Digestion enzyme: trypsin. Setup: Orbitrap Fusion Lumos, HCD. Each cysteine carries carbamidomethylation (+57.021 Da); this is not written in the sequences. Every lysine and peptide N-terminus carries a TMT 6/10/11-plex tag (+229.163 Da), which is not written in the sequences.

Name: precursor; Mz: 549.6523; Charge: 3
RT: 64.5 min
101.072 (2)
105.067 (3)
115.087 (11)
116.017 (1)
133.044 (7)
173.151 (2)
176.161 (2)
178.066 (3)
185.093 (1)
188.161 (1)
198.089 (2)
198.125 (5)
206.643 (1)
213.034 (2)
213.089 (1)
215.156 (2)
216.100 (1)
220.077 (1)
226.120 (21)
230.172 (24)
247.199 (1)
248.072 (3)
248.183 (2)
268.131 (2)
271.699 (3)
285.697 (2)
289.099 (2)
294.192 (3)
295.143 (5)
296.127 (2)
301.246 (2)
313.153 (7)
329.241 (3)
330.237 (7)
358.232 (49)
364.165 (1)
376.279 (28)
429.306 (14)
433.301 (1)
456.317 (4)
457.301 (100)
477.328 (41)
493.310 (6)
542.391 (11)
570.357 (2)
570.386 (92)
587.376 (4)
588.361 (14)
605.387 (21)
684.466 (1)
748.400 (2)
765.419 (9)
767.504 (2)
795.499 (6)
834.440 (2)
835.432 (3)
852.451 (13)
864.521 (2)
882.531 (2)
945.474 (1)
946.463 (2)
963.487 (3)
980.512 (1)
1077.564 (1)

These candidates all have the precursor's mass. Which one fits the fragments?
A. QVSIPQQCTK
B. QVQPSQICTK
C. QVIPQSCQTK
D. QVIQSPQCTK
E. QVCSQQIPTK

QVIPQSCQTK, candidate C.

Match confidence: high, 99%
What each peak is:
- Q immonium, 101.072
- C(cam) immonium, 133.044
- int. QS-H2O, 198.089
- int. PQ-CO, 198.125
- int. QS, 216.100
- int. SC-CO, 220.077
- int. PQ, 226.120
- cleaved tag, 230.172
- int. SC, 248.072
- int. CQ, 289.099
- y3-H2O++, 294.192
- int. PQS-H2O, 295.143
- int. PQS, 313.153
- a1, 330.237
- b1, 358.232
- y1, 376.279
- a2, 429.306
- b2, 457.301
- y2, 477.328
- a3, 542.391
- b3, 570.386
- y3-H2O, 587.376
- y3-NH3, 588.361
- y3, 605.387
- y4-NH3, 748.400
- y4, 765.419
- a5, 767.504
- b5, 795.499
- y5-H2O, 834.440
- y5-NH3, 835.432
- y5, 852.451
- b6-H2O, 864.521
- b6, 882.531
- y6-NH3, 963.487
- y6, 980.512
- y7, 1077.564